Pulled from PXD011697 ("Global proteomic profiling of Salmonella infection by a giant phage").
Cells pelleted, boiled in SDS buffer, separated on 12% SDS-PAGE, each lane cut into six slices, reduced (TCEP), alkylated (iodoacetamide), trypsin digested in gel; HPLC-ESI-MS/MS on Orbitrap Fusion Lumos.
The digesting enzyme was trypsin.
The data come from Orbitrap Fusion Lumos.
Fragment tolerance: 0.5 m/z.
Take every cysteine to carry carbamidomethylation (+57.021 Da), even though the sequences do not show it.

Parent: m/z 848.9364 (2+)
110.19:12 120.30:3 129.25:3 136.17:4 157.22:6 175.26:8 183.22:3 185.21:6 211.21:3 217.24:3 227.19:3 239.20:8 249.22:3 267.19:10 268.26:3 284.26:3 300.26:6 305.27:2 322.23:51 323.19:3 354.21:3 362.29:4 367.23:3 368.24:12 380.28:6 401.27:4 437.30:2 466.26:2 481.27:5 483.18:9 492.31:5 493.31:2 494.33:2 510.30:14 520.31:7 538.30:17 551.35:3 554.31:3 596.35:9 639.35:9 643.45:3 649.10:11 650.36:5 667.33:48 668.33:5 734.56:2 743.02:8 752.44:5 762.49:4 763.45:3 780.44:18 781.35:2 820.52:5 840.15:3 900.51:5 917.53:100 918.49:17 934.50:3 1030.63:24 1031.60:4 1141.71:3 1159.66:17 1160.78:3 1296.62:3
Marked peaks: imm. H at 110.19, y1 at 175.26, b2 at 185.21, b3 at 300.26, y2-17 at 305.27, y2 at 322.23, b4 at 401.27, y3 at 437.30, a5 at 510.30, b5-18 at 520.31, b5 at 538.30, y4 at 551.35, a6 at 639.35, y11(2+) at 649.10, y5 at 650.36, b6 at 667.33, b6 13C at 668.33, a7 at 752.44, b7-18 at 762.49, b7 at 780.44, b7 13C at 781.35, y7 at 820.52, parent-18(2+) at 840.15, y8-17 at 900.51, y8 at 917.53, y8 13C at 918.49, b9 at 934.50, y9 at 1030.63, y9 13C at 1031.60, y10-18 at 1141.71, y10 at 1159.66, y10 13C at 1160.78, y11 at 1296.62
Potential peptides:
1. ALDTHELPGIVNDFR (toss-up)
2. ALDTHEIPGIVNDFR (toss-up)
Measured neutral mass: 1695.858 Da